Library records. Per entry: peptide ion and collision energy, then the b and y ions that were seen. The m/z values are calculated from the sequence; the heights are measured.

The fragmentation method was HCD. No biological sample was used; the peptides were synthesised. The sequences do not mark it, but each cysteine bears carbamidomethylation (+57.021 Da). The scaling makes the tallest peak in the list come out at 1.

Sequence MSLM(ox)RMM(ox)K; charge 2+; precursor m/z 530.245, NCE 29
147.113 0.31 (y1)
219.080 0.66 (b2)
294.148 0.15 (y2)
332.164 0.13 (b3)
364.666 0.05 (y5^2)
383.674 0.10 (b6^2)
421.208 0.54 (y6^2)
425.189 0.15 (y3)
464.724 1.00 (y7^2)
581.290 0.14 (y4)
635.300 0.09 (b5)
728.325 0.42 (y5)
766.341 0.17 (b6)
841.409 0.47 (y6)
913.376 0.13 (b7)
928.441 0.64 (y7)

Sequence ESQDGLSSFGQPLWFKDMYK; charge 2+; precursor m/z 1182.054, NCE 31
147.113 0.12 (y1)
310.176 0.26 (y2)
345.140 0.05 (b3)
441.217 0.25 (y3)
517.189 0.08 (b5)
556.244 0.33 (y4)
630.273 0.18 (b6)
684.339 0.36 (y5)
804.337 0.05 (b8)
831.407 0.58 (y6)
867.421 0.07 (y14^2)
923.963 0.04 (y15^2)
951.405 0.05 (b9)
952.474 0.17 (y16^2)
1009.988 0.06 (y17^2)
1017.486 0.43 (y7)
1074.017 0.04 (y18^2)
1117.533 0.05 (y19^2)
1130.570 0.04 (y8)
1227.623 1.00 (y9)
1412.703 0.37 (y11)
1559.771 0.15 (y12)
1646.804 0.20 (y13)
1733.836 0.24 (y14)
1903.941 0.05 (y16)

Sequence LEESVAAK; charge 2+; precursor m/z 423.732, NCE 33
147.113 0.53 (y1)
218.150 0.50 (y2)
243.134 0.46 (b2)
289.187 0.81 (y3)
388.255 0.16 (y4)
475.287 0.37 (y5)
604.330 1.00 (y6)
733.373 0.83 (y7)

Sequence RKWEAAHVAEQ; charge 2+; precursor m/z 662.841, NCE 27
147.076 0.17 (y1)
276.119 0.06 (y2)
285.203 0.01 (b2)
347.156 0.09 (y3)
440.233 0.38 (b7^2)
446.225 0.07 (y4)
489.767 0.56 (b8^2)
525.286 0.54 (b9^2)
583.283 0.08 (y5)
589.807 1.00 (b10^2)
600.325 0.05 (b4)
654.321 0.32 (y6)
671.362 0.04 (b5)
725.358 0.03 (y7)
742.399 0.11 (b6)
879.458 0.15 (b7)
978.527 0.14 (b8)
1049.564 0.07 (b9)
1178.607 0.03 (b10)

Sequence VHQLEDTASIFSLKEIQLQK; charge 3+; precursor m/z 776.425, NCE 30
147.113 0.11 (y1)
237.135 1.00 (b2)
275.171 0.10 (y2)
365.193 0.39 (b3)
388.255 0.12 (y3)
412.201 0.02 (b7^2)
443.771 0.05 (y7^2)
478.277 0.07 (b4)
491.235 0.04 (b9^2)
500.314 0.02 (y8^2)
516.314 0.10 (y4)
543.830 0.05 (y9^2)
607.320 0.07 (b5)
617.364 0.07 (y10^2)
629.398 0.09 (y5)
673.906 0.03 (y11^2)
717.422 0.06 (y12^2)
722.347 0.05 (b6)
752.940 0.03 (y13^2)
758.441 0.17 (y6)
803.464 0.06 (y14^2)
823.394 0.06 (b7)
849.938 0.06 (b15^2)
860.978 0.07 (y15^2)
886.536 0.19 (y7)
894.432 0.07 (b8)
906.481 0.03 (b16^2)
925.499 0.14 (y16^2)
970.510 0.04 (b17^2)
981.464 0.11 (b9)
982.041 0.24 (y17^2)
999.620 0.08 (y8)
1046.070 0.24 (y18^2)
1086.652 0.20 (y9)
1094.548 0.03 (b10)
1233.720 0.23 (y10)
1241.616 0.02 (b11)
1328.648 0.01 (b12)
1346.804 0.04 (y11)
1433.836 0.06 (y12)
1504.873 0.02 (y13)

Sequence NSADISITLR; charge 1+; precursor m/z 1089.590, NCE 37
175.119 0.62 (y1)
202.082 0.34 (b2)
273.119 0.14 (b3)
288.203 0.12 (y2)
388.146 0.77 (b4)
389.251 0.13 (y3)
501.230 0.12 (b5)
502.335 0.07 (y4)
588.262 0.10 (b6)
589.367 0.11 (y5)
701.346 0.01 (b7)
702.451 1.00 (y6)
802.394 0.02 (b8)
817.478 0.05 (y7)
888.515 0.03 (y8)
975.547 0.03 (y9)

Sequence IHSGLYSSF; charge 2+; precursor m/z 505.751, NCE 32
166.086 1.00 (y1)
251.150 0.31 (b2)
253.118 0.46 (y2)
338.182 0.11 (b3)
340.150 0.03 (y3)
395.204 0.17 (b4)
508.288 0.37 (b5)
671.351 0.23 (b6)
758.383 0.11 (b7)
845.415 0.04 (b8)

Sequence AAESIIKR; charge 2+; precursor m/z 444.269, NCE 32
143.081 0.49 (b2)
175.119 0.38 (y1)
265.195 0.03 (y4^2)
272.124 0.08 (b3)
303.214 0.19 (y2)
308.711 0.15 (y5^2)
359.156 0.06 (b4)
373.232 0.16 (y6^2)
408.751 0.28 (y7^2)
416.298 0.45 (y3)
529.382 0.27 (y4)
616.414 1.00 (y5)
745.457 0.82 (y6)
816.494 0.14 (y7)

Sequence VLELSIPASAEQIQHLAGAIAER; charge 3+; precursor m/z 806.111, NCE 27
175.119 0.01 (y1)
213.160 0.09 (b2)
342.202 0.09 (b3)
375.199 0.01 (y3)
455.286 0.04 (b4)
542.318 0.04 (b5)
616.341 0.02 (y6)
655.403 0.02 (b6)
687.378 0.02 (y7)
797.421 0.03 (y15^2)
800.462 0.02 (y8)
832.939 0.02 (y16^2)
881.466 1.00 (y17^2)
937.521 0.02 (y9)
938.008 0.09 (y18^2)
981.524 0.17 (y19^2)
1038.066 0.08 (y20^2)
1065.580 0.02 (y10)
1102.587 0.08 (y21^2)